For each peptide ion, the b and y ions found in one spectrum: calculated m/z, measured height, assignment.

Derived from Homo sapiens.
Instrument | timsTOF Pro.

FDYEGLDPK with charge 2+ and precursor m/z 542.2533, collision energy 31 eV
244.166	57	y2+
529.298	69	y5+
612.230	64	b5+
658.341	76	y6+
821.404	100	y7+
936.431	51	y8+

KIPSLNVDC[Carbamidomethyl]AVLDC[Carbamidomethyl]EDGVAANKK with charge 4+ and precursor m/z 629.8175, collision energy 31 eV
376.737	95	b7++
460.288	28	y4+
531.325	6	y5+
539.355	85	b5+
603.775	74	y11++
653.398	70	b6+
660.317	89	y12++
687.415	67	y7+
709.851	53	y13++
745.369	100	y14++
752.466	38	b7+
802.442	55	y8+
825.385	63	y15++
867.493	47	b8+
882.898	62	y16++
1027.524	16	b9+
1091.515	26	y10+
1206.542	34	y11+
1319.626	80	y12+

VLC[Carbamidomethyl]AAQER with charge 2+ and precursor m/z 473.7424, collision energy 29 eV
432.220	39	y3+
444.228	22	b4+
503.257	27	y4+
574.294	64	y5+
734.325	100	y6+
847.409	24	y7+

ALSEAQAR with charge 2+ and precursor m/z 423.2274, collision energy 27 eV
374.215	50	y3+
445.252	76	y4+
574.294	86	y5+
661.326	100	y6+
774.410	57	y7+

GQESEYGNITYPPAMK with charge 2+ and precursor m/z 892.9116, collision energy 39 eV
315.130	46	b3+
446.243	41	y4+
531.205	46	b5+
543.296	40	y5+
694.268	41	b6+
706.359	38	y6+
751.289	43	b7+
807.407	100	y7+
1091.555	34	y10+
1242.527	39	b11+
1383.661	59	y12+
1470.693	37	y13+

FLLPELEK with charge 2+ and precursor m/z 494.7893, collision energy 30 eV
261.160	33	b2+
389.239	80	y3+
518.282	23	y4+
615.335	100	y5+
728.419	67	y6+
841.503	36	y7+

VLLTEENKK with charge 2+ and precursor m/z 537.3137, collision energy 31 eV
326.244	59	b3+
389.251	39	y3+
518.293	29	y4+
647.336	26	y5+
748.384	100	y6+
861.468	59	y7+
974.552	39	y8+

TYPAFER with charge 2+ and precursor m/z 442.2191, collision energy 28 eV
265.118	5	b2+
304.162	17	y2+
451.230	8	y3+
522.267	28	y4+
619.320	100	y5+
782.383	7	y6+

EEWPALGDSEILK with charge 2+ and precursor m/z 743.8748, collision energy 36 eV
445.172	100	b3+
589.356	43	y5+
726.346	69	b6+
761.404	22	y7+
874.488	62	y8+
1042.578	71	y10+

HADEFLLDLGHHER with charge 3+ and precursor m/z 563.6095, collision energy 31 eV
304.162	80	y2+
324.130	95	b3+
357.166	58	b6++
441.220	36	y3+
453.173	41	b4+
600.241	100	b5+
635.301	27	y5+
683.349	67	y11++
693.333	37	b12++
713.325	25	b6+
748.385	37	y6+
826.409	54	b7+
863.412	41	y7+
941.436	22	b8+
976.496	29	y8+